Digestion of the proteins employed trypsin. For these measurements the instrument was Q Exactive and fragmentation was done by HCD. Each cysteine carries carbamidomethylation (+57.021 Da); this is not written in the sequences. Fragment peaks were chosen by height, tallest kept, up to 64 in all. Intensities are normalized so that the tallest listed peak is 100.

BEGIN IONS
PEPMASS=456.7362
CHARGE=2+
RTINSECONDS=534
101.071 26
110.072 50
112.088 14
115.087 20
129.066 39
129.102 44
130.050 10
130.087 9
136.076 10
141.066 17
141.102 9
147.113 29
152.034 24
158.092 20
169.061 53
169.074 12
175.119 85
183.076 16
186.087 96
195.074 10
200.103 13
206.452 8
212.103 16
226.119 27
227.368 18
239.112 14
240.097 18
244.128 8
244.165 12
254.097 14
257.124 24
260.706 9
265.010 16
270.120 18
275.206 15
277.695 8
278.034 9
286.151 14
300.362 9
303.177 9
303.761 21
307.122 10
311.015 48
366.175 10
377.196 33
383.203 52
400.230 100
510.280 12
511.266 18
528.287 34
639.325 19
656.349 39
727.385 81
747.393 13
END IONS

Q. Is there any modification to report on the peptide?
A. No modification to report.

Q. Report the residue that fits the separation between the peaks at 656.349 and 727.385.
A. For a gap of 71.036, the match is alanine (A), with residue mass 71.037.

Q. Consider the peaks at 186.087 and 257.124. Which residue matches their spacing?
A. Gap of 71.037 observed, consistent with residue mass 71.037 for alanine (A).

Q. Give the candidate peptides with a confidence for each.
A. GQAQQPQR
ID confidence: 98%

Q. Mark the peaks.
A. 101.071 -> imm(Q) | 112.088 -> imm(R-NH3) | 158.092 -> a2 | 169.061 -> b2-NH3 | 175.119 -> y1 | 186.087 -> b2 | 200.103 -> QA internal | 226.119 -> QP internal | 239.112 -> b3-H2O | 240.097 -> b3-NH3 | 257.124 -> b3 | 286.151 -> y2-NH3 | 303.177 -> y2 | 383.203 -> y3-NH3 | 400.230 -> y3 | 510.280 -> y4-H2O | 511.266 -> y4-NH3 | 528.287 -> y4 | 639.325 -> y5-NH3 | 656.349 -> y5 | 727.385 -> y6

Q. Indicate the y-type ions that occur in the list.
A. y1, y2, y3, y4, y5 and y6.

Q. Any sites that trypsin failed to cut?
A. None.

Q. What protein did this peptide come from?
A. Hermes, isoform A (hrm, Q7JWI7), residues 436 to 443.